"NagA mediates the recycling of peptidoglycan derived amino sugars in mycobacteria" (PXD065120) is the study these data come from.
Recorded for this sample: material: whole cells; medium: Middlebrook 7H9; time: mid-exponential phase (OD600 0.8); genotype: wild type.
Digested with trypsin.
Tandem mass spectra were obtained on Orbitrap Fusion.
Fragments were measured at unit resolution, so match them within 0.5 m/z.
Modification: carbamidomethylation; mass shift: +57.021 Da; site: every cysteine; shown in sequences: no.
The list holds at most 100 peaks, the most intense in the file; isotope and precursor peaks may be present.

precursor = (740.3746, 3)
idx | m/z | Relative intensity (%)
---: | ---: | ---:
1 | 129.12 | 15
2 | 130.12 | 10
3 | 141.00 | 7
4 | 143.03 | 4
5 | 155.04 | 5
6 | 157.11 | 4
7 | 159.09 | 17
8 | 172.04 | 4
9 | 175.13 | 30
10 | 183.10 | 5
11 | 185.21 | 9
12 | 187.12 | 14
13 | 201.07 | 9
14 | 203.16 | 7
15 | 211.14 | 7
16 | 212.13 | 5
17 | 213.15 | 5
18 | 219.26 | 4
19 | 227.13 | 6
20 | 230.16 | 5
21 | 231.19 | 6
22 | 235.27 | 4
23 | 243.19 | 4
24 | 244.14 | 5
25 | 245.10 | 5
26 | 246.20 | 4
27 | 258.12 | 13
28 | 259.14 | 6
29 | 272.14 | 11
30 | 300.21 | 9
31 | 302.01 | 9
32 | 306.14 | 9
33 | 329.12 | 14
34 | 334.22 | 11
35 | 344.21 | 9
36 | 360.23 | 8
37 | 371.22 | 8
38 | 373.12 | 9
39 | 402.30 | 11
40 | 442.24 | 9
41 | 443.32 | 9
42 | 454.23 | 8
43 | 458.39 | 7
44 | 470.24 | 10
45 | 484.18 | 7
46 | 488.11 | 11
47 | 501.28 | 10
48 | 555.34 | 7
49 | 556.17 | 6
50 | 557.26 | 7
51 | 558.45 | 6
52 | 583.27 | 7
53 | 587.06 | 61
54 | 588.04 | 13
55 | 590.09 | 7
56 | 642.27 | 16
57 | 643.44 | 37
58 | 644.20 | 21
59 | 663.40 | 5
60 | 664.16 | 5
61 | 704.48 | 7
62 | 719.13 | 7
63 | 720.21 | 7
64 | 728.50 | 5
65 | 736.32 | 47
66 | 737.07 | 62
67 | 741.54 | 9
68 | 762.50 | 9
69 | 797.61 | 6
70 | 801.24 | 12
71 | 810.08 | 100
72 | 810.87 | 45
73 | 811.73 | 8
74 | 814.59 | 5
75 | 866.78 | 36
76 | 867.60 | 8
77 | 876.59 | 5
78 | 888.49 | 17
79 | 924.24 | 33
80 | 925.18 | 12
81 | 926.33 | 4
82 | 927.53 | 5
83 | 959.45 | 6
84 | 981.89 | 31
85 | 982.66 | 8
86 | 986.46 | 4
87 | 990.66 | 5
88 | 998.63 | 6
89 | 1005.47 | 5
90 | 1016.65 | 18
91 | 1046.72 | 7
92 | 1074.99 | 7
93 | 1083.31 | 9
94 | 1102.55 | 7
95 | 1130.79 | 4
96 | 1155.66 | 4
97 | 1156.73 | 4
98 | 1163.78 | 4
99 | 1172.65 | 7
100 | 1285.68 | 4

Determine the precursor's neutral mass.
Mass (neutral) 2218.102 Da, computed as (m/z − 1.00728) × 3.

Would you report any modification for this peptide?
No, none.

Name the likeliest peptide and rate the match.
AGEDDLFWLGTAEAIELGRR (prob. 0.99)

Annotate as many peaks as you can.
175.13 is y1+ | 501.28 is y4+ | 814.59 is y7+ | 1172.65 is y11+ | 587.06 is y11++ | 1285.68 is y12+ | 643.44 is y12++ | 736.32 is y13++ | 810.08 is y14++ | 866.78 is y15++ | 924.24 is y16++ | 981.89 is y17++ | 129.12 is b2+ | 258.12 is b3+ | 373.12 is b4+ | 187.12 is b4++ | 488.11 is b5+ | 371.22 is y3-NH3+ | 470.24 is b5-H2O+ | 583.27 is b6-H2O+ | 230.16 is a3+ | 159.09 is immonium W

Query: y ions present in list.
y1, y4, y7, y11, y12, y13, y14, y15, y16 and y17.